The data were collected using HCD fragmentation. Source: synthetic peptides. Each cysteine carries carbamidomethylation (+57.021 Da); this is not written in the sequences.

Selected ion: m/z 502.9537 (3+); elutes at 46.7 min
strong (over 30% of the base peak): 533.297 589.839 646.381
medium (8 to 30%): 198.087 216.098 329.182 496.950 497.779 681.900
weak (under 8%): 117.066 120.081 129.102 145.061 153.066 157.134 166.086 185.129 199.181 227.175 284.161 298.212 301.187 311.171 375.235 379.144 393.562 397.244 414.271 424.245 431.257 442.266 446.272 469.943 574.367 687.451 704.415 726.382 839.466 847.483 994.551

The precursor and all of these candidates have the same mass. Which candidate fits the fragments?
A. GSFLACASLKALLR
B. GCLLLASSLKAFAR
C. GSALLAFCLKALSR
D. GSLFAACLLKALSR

C, peptide GSALLAFCLKALSR.

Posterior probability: 99%
Peak annotations: {"375.235": "y3", "446.272": "y4", "574.367": "y5", "687.451": "y6", "847.483": "y7", "424.245": "y7++", "994.551": "y8", "497.779": "y8++", "533.297": "y9++", "589.839": "y10++", "646.381": "y11++", "431.257": "y11+++", "681.900": "y12++", "145.061": "b2", "216.098": "b3", "329.182": "b4", "442.266": "b5", "198.087": "b3-H2O", "311.171": "b4-H2O", "117.066": "a2", "301.187": "a4", "414.271": "a5", "496.950": "p-H2O+++", "157.134": "int(AL-CO)", "185.129": "int(AL)", "199.181": "int(LL-CO)", "227.175": "int(LL)", "298.212": "int(ALL)", "379.144": "int(AFC)", "120.081": "Imm-F"}